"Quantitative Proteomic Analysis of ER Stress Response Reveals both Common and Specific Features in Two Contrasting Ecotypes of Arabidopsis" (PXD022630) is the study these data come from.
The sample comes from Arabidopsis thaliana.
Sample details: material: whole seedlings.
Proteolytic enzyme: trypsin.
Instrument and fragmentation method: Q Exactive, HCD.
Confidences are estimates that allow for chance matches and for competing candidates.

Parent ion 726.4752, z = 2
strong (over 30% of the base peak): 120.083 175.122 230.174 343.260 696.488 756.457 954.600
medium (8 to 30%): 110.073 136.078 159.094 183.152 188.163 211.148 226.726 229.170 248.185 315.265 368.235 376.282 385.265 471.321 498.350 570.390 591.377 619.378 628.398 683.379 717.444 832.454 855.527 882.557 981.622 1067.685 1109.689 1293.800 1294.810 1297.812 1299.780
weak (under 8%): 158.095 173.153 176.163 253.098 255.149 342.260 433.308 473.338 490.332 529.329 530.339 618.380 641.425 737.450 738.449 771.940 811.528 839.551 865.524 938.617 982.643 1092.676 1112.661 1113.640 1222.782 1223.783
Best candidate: [+229.1629]-LQVADVVIPLR
Estimated confidence: near certain, 99%
Next best: none close
Molecular formula: C64[13C]4H119N16[15N]O17; Calculated mass: 1450.9074 Da; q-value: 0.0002; Order not fixed by the main ion series: P9-L10
Fragment ions: 230.174 [cleaved tag], 756.457 [b5], 175.122 [y1], 696.488 [y6], 343.260 [b1], 954.600 [b7], 855.527 [b6], 471.321 [b2], 315.265 [a1], 368.235 [y3-NH3], 385.265 [y3], 498.350 [y4], 1109.689 [y10], 183.152 [int IP-CO], 1067.685 [b8], 570.390 [b3], 211.148 [int IP], 882.557 [y8], 981.622 [y9], 738.449 [b5-H2O], 641.425 [b4], 158.095 [y1-NH3], 865.524 [y8-NH3]